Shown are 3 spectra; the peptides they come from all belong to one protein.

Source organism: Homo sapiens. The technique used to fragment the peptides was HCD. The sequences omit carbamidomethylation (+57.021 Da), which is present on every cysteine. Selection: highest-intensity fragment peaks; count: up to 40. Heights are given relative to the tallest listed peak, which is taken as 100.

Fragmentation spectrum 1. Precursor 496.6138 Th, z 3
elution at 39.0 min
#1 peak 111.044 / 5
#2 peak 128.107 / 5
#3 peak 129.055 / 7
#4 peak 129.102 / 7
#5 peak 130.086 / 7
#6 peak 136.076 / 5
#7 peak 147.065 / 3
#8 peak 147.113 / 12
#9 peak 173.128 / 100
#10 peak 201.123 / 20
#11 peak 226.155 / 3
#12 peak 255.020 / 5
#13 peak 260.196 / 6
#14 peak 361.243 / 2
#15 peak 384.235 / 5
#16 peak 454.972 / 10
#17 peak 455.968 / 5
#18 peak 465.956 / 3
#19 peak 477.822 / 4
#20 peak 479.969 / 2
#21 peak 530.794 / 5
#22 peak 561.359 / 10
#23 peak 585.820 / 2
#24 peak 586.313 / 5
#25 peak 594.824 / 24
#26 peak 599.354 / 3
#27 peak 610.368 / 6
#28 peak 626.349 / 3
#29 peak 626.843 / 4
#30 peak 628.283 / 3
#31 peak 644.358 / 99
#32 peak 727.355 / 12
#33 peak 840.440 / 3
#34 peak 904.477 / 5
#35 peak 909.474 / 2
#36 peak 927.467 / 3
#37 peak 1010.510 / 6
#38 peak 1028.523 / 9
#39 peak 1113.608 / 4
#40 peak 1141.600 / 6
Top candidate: SIVQRPMDLSTIK
Reliability: 0.99
Peak identities:
129.102,y1-H2O
130.086,y1-NH3
147.113,y1
173.128,a2
201.123,b2
260.196,y2
361.243,y3
384.235,int(VQR)
530.794,y9 2+
561.359,y5
585.820,y10-H2O 2+
586.313,y10-NH3 2+
594.824,y10 2+
644.358,y11 2+
904.477,y8
927.467,b8

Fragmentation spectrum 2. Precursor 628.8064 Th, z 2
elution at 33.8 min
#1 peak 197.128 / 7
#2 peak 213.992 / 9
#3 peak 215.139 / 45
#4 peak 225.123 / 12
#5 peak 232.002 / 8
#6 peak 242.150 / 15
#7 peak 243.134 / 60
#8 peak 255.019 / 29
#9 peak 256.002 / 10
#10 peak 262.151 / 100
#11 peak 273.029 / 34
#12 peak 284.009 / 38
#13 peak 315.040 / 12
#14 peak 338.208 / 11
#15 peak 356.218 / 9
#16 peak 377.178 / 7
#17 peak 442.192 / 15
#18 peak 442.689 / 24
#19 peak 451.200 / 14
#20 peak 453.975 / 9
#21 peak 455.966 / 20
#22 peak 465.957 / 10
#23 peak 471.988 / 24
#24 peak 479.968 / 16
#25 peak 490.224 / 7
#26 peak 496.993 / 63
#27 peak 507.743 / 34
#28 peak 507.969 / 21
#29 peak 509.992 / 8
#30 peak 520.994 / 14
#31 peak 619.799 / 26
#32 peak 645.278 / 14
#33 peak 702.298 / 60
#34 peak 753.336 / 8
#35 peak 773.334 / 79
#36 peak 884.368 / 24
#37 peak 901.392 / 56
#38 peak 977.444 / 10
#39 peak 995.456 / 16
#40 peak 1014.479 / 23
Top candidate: ELIQAGHMDSR
Reliability: 0.99
Peak identities:
215.139,a2
225.123,b2-H2O
242.150,int(IQ)
243.134,b2
262.151,y2
338.208,b3-H2O
356.218,b3
377.178,y3
442.192,y8-H2O 2+
442.689,y8-NH3 2+
451.200,y8 2+
507.743,y9 2+
619.799,p-H2O 2+
645.278,y5
702.298,y6
773.334,y7
884.368,y8-NH3
901.392,y8
977.444,b9-H2O
995.456,b9
1014.479,y9

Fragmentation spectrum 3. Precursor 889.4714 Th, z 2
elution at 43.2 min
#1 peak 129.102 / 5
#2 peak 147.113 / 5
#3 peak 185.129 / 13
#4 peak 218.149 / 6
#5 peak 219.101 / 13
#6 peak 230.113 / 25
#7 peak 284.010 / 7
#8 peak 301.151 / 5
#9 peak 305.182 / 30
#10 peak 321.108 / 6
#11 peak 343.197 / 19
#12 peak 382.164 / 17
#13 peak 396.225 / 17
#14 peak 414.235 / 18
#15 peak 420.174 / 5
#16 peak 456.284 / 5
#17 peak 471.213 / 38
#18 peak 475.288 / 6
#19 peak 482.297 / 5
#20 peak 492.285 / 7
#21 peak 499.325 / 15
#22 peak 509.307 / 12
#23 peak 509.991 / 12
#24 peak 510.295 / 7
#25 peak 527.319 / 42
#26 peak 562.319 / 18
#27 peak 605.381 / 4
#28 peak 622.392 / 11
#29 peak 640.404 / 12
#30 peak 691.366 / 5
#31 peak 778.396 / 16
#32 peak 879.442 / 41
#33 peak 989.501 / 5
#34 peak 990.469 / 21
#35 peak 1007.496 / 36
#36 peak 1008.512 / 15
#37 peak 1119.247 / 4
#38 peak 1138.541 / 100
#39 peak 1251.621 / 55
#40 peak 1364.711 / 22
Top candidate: LATQLIMQTSESGISAK
Reliability: 0.99
Peak identities:
129.102,y1-H2O
147.113,y1
185.129,b2
218.149,y2
230.113,int(TQ)
301.151,int(ATQ)
305.182,y3
343.197,int(TQL)
396.225,b4-H2O
414.235,b4
456.284,int(TQLI)
475.288,y5
499.325,a5
509.307,b5-H2O
510.295,b5-NH3
527.319,b5
562.319,y6
622.392,b6-H2O
640.404,b6
691.366,y7
778.396,y8
879.442,y9
990.469,y10-NH3
1007.496,y10
1138.541,y11
1251.621,y12
1364.711,y13

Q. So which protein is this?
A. Bromodomain-containing protein 8 (BRD8, Q9H0E9).

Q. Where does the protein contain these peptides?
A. ELIQAGHMDSR (127-137), SIVQRPMDLSTIK (746-758), LATQLIMQTSESGISAK (812-828).

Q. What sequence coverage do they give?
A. 3%, that is 41 of 1235 residues.